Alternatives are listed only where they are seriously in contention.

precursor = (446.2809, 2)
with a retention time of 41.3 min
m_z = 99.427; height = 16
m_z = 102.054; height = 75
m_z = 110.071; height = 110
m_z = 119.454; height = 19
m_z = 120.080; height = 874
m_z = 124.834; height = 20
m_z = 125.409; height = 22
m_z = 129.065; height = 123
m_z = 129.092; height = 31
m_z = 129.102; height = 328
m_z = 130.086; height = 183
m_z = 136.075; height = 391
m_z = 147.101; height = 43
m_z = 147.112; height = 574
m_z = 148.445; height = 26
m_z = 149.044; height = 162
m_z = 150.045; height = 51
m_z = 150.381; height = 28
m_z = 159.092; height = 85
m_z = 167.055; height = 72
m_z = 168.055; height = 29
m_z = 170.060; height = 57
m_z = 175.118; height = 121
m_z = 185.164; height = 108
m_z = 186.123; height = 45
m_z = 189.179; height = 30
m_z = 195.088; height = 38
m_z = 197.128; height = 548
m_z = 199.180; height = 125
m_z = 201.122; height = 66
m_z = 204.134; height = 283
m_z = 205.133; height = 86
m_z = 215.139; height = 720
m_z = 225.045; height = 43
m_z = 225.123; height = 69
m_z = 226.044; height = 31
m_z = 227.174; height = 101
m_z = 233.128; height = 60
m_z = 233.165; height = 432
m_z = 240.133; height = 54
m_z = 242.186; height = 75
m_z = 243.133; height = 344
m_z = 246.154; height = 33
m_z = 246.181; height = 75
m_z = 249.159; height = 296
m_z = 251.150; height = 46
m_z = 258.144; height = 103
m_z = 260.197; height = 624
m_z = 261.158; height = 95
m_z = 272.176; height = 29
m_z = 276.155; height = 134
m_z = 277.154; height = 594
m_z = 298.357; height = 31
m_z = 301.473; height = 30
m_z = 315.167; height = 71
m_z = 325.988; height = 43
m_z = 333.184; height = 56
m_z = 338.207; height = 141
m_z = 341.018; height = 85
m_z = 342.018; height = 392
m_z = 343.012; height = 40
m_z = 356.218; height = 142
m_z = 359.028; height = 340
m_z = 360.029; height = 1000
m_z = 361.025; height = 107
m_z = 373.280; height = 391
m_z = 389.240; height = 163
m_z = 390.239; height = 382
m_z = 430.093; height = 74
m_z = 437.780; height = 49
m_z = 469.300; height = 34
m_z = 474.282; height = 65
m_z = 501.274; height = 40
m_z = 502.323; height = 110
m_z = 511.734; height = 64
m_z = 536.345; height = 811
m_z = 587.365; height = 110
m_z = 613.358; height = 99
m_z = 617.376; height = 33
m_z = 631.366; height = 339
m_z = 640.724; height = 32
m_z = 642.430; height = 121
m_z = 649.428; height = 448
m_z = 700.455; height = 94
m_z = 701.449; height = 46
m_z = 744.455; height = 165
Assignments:
ion	m/z
y1 +K	147.112
y2 +L	260.197
y3 +L	373.280
y4 +Y	536.345
y5 +I	649.428
b2 +EI	243.133
b3 +I	356.218
y1-H2O	129.102
y1-NH3	130.086
y2-H2O	242.186
b2-H2O	225.123
b3-H2O	338.207
b4-H2O	501.274
a1	102.054
a2	215.139
internal IIY	390.239
Imm-Y	136.075
Candidates, best first:
#1 EIIYLLK 99%
Calculated mass: 890.5477 Da | Error: -0.5 ppm | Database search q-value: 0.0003 | Protein: Factor arrest protein 8 (FAR8, Q05040) | Organism: Saccharomyces cerevisiae | Neutral mass: 890.547 Da | Residues the ladder does not order: E1-I2

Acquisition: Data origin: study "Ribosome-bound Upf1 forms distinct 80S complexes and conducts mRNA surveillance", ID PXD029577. Organism of origin: Saccharomyces cerevisiae. Sample details: method: Orbitrap Fusion Lumos, C-terminal FLAG tag dataset. Digestion of the proteins employed trypsin.